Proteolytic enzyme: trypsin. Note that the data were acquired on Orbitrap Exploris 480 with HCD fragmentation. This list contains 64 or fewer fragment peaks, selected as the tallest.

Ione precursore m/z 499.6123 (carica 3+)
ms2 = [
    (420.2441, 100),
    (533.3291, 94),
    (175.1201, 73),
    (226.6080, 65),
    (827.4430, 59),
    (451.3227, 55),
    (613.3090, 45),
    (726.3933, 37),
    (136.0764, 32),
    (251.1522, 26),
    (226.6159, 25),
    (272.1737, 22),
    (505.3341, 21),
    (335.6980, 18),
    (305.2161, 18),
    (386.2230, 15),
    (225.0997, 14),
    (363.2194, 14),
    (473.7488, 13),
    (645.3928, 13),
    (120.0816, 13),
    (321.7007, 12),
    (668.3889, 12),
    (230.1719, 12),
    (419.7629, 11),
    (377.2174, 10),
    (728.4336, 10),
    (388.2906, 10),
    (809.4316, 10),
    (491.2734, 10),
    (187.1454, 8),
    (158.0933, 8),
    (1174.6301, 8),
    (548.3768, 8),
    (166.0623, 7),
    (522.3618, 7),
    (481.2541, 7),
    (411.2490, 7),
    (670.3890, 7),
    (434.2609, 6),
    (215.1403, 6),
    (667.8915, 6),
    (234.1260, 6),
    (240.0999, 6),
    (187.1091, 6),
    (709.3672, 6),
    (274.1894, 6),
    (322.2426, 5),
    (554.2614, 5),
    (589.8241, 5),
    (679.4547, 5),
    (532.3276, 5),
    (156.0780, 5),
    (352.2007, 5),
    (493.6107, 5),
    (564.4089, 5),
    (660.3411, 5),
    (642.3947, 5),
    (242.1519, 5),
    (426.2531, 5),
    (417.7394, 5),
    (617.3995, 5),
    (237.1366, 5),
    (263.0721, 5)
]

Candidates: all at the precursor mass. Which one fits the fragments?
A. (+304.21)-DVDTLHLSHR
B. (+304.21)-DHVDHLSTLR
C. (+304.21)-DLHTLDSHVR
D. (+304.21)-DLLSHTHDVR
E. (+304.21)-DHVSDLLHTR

Best fit: C

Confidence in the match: 99%
Interpreted peaks: 158.0933 [y1-17] | 175.1201 [y1] | 187.1454 [internal TL-28] | 215.1403 [internal TL] | 225.0997 [internal SH] | 237.1366 [internal HV] | 251.1522 [internal LH] | 274.1894 [y2] | 305.2161 [intact tag] | 335.6980 [b3(2+)] | 352.2007 [internal LHT] | 377.2174 [b4-18(2+)] | 386.2230 [b4(2+)] | 411.2490 [y3] | 420.2441 [b1] | 473.7488 [y8-18(2+)] | 481.2541 [y4-17] | 491.2734 [b6-18(2+)] | 493.6107 [prec-18(3+)] | 505.3341 [a2] | 533.3291 [b2] | 613.3090 [y5] | 642.3947 [a3] | 670.3890 [b3] | 709.3672 [y6-17] | 726.3933 [y6] | 809.4316 [y7-18] | 827.4430 [y7]